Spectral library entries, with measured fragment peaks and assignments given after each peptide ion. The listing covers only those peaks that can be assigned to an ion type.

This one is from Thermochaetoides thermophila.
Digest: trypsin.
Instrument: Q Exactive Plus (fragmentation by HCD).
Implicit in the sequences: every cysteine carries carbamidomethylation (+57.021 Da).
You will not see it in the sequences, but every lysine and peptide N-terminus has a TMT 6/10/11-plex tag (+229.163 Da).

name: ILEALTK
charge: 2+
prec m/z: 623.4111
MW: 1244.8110
#m/z	int	ion
230.170	100.0	intact tag
315.258	31.7	a1
343.253	55.2	b1
376.274	39.2	y1
456.337	30.2	b2
477.321	26.5	y2
585.380	41.8	b3
590.407	24.0	y3
614.413	10.7	parent-18^2+
656.417	34.6	b4
661.443	47.8	y4
769.501	27.4	b5
790.491	39.9	y5
870.549	14.8	b6
903.570	79.4	y6
Confidence in the match: 0.99

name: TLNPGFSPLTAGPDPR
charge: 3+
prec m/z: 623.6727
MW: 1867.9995
#m/z	int	ion
120.080	25.1	F immonium
155.081	2.4	int(PG)
175.119	6.0	y1
183.149	7.6	int(PL-28)
185.092	1.9	int(SP)
211.144	4.1	int(PL)
230.170	6.1	intact tag
235.107	2.0	int(FS)
255.145	3.9	y2-17
270.108	2.2	int(GPD)
272.171	100.0	y2
294.180	5.5	int(PLT-18)
312.191	4.1	int(PLT)
331.217	3.5	b1
389.181	2.3	int(PGFS)
444.301	7.4	b2
530.349	3.6	a3
541.272	8.7	y5
558.344	57.7	b3
612.308	8.1	y6
655.398	1.9	b4
684.424	1.8	a5
695.395	1.7	b5-17
712.418	43.9	b5
713.356	15.2	y7
826.441	6.7	y8
831.492	10.8	a6
859.487	16.4	b6
918.524	3.8	a7
923.493	19.7	y9
928.508	7.9	b7-18
946.518	19.3	b7
1010.525	5.8	y10
1157.590	2.0	y11
Confidence in the match: 0.99